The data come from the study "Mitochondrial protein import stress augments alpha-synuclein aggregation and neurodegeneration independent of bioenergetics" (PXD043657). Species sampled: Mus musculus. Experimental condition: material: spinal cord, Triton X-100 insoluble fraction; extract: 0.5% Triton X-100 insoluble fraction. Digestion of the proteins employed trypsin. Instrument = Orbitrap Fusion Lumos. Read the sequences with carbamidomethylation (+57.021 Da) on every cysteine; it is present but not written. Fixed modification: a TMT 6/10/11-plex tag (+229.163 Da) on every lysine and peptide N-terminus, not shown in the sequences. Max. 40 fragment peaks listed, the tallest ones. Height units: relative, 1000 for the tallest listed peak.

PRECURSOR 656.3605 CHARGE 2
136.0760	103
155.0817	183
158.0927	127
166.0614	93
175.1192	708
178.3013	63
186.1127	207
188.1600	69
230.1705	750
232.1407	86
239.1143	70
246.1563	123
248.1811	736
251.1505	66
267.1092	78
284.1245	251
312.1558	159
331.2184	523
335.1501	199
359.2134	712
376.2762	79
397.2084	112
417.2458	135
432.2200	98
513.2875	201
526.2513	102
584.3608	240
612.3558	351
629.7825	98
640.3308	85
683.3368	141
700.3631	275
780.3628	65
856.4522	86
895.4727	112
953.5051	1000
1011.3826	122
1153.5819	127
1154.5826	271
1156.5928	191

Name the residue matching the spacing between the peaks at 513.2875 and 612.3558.
For a gap of 99.0683, the match is valine (V), with residue mass 99.0684.

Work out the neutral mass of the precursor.
1310.706 Da, which is the difference m/z − 1.00728 multiplied by 2.

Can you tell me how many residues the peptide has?
The peptide is 10 residues long.

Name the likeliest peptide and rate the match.
1) EPGVPGELER [0.99]

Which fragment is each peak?
mz,ion
953.51,y9
230.17,tag ion
359.21,b1
175.12,y1
331.22,a1
612.36,b4
700.36,y6
284.12,internal-PGE
584.36,a4
513.29,b3
155.08,internal-PG
683.34,y6-NH3
417.25,y3
158.09,y1-NH3
895.47,b7
397.21,internal-PGEL
526.25,internal-PGELE
856.45,y8

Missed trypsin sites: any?
No.

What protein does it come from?
Isoform 2 of Myosin-14 (Myh14, Q6URW6-2), residues 223 to 232 (not unique: other genes encoding it, 1).

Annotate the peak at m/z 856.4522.
Ion: y8. m/z: 856.4522. Corresponds to the last 8 residues (GVPGELER), charge 1+.